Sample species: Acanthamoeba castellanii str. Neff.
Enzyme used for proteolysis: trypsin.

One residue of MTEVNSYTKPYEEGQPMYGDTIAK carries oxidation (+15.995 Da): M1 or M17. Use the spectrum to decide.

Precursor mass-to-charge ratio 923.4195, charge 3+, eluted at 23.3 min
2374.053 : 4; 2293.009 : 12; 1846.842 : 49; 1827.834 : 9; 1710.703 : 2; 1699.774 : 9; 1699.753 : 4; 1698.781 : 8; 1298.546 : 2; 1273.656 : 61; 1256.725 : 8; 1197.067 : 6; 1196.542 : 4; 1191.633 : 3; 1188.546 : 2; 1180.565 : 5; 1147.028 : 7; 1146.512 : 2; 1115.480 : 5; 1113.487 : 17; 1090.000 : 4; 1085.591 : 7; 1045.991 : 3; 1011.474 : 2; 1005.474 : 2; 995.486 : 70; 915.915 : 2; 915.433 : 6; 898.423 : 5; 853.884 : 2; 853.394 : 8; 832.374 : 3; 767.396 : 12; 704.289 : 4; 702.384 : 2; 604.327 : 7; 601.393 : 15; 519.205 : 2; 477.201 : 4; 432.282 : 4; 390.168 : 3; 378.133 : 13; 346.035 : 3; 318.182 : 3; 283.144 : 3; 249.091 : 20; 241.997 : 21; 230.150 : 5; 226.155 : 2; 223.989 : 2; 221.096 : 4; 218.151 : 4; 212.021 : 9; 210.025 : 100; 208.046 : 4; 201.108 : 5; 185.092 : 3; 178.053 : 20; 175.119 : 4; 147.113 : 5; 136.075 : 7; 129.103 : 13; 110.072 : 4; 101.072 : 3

The residue carrying it is M1: M(ox)TEVNSYTKPYEEGQPMYGDTIAK. Fits M1, not M17: b2 at 249.091, b3 at 378.133 and y9 at 995.486.

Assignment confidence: 0.99
Peaks accounted for: 101.072 -> imm(Q); 129.103 -> y1-H2O; 136.075 -> imm(Y); 147.113 -> y1; 185.092 -> b2-CH4SO; 218.151 -> y2; 221.096 -> a2; 249.091 -> b2; 378.133 -> b3; 390.168 -> int. PYE; 432.282 -> y4; 477.201 -> b4; 519.205 -> int. PYEE; 604.327 -> y6; 704.289 -> int. PYEEGQ; 767.396 -> y7; 995.486 -> y9; 1045.991 -> y18++; 1180.565 -> y11; 1698.781 -> y15; 1699.774 -> y15 iso1